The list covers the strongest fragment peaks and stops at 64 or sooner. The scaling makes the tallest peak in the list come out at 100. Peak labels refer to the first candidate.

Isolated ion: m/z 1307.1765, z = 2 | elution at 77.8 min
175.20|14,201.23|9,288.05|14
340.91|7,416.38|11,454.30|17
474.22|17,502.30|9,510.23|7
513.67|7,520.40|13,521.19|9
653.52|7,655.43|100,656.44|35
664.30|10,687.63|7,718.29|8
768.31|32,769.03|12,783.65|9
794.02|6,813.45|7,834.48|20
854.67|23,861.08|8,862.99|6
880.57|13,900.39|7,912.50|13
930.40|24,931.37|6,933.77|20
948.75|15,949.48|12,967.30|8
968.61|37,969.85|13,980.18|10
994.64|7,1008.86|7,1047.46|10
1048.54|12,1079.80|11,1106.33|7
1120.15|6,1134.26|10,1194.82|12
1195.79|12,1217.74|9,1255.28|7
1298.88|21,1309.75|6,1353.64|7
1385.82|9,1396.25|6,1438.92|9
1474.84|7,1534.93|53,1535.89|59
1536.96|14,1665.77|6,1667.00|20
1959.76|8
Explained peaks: 655.43 is y7 | 1535.89 is y15 13C | 1534.93 is y15 | 968.61 is y10 | 656.44 is y7 13C | 768.31 is y15++ | 930.40 is b9-H2O | 854.67 is y9 | 933.77 is y18++ | 175.20 is y1 | 288.05 is b3-H2O | 520.40 is b5 | 1194.82 is y12 | 416.38 is y4 | 980.18 is b18++ | 502.30 is b5-H2O | 783.65 is y8 | 201.23 is b2-H2O | 931.37 is b9-H2O 13C | 1309.75 is y13
Rank 1: MSSVDIDTVMPQDLINAKPAAAAVR [confident]
Modifications: none
Chemical formula: C111H189N31O37S2
Bonds covered: 11 of 24
From protein: DNA-directed RNA polymerase subunit beta (rpoB, A9W8N8)
Position in protein: 487-511
Taxon: Methylorubrum extorquens
Measured neutral mass: 2612.338 Da

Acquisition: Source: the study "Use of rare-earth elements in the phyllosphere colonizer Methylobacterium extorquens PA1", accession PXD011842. The origin of the sample is Methylorubrum extorquens PA1. The sample: strain: PA1; material: bacterial cells. Enzymatic digestion was performed using trypsin. Acquisition details: instrument Orbitrap Fusion, fragmentation HCD. Fragment m/z values are accurate only to about 0.5.